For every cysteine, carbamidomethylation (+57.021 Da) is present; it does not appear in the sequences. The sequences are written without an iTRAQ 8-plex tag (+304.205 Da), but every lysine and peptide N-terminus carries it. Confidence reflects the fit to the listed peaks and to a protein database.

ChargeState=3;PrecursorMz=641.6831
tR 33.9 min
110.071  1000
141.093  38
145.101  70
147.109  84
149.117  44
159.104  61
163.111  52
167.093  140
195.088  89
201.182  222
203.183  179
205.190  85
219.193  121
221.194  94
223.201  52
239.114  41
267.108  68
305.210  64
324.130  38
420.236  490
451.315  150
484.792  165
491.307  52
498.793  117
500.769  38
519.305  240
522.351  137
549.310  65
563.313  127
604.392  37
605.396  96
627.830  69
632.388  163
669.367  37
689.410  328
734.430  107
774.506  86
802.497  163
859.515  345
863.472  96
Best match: DVLGLGHEEM[+15.9949]AK
Certainty: 99%
Modified residues: oxidation on M10 | Elemental formula: C69[13C]14H139N21[15N]2O26S | Calculated monoisotopic mass: 1922.0393 Da | Explained intensity: 72% | From protein: 6-phosphogluconate dehydrogenase, decarboxylating (PGD, A0A452G6D2) | Location: 197-208 | Species: Capra hircus
Fragment matches:
ion	m/z
imm(H)	110.07
int GH-CO	167.09
int GH	195.09
int HE-CO	239.11
int HE	267.11
cleaved tag	305.21
int GHE	324.13
b1+	420.24
y1+	451.32
a2+	491.31
b7++	498.79
b2+	519.31
y2+	522.35
b8++	563.31
a3+	604.39
b9++	627.83
b3+	632.39
b4+	689.41
y4-CH4SO+	734.43
b5+	802.50
b6+	859.52
y5-CH4SO+	863.47

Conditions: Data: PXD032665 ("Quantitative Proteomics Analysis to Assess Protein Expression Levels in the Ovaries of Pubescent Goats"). The sample originates from Capra hircus. The sample: strain: Anhui white goat; material: ovary; itraq mix: prepubertal and pubertal ovaries. The proteins had been digested by trypsin. Run on Q Exactive HF.